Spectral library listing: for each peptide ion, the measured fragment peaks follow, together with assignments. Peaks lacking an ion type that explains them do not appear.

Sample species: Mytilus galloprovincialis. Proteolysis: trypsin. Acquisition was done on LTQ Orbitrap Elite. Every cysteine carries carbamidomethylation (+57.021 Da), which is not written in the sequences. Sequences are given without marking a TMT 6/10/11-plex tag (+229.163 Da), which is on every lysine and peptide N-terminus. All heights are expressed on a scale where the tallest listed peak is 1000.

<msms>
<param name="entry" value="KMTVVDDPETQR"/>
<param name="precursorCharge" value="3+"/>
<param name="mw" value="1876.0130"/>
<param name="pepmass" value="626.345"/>
<m_z>630.321 230.169 175.118 959.433 745.345 613.294 1290.589 918.585 112.087 624.354 286.151 1159.558 404.223 101.070</m_z>
<ab>1000 260 135 109 63 48 46 43 40 39 38 36 35 23</ab>
<assignment>"y5" "cleaved tag" "y1" "y8" "y6" "y5-NH3" "y11" "b4" "imm R-NH3" "b7^2" "y2-NH3" "y10" "y3" "imm Q"</assignment>
</msms>
Confidence: 99%